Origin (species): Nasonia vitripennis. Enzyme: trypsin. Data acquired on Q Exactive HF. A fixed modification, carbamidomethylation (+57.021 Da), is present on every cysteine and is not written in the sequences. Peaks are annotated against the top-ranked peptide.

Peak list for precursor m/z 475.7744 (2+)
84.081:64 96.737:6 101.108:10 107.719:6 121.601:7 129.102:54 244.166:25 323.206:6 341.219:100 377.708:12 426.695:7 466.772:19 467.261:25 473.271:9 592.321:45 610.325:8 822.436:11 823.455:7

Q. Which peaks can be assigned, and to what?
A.
m/z 244.166: y2 +PK
m/z 341.219: y3 +P
m/z 822.436: y7
m/z 473.271: b4
m/z 610.325: b5 +H
m/z 129.102: y1-H2O
m/z 323.206: y3-H2O
m/z 592.321: b5-H2O
m/z 101.108: a1
m/z 466.772: precursor-H2O²⁺
m/z 467.261: precursor-NH3²⁺
m/z 84.081: imm K-NH3

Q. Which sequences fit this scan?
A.
  KTDKHPPK (prob. 99%)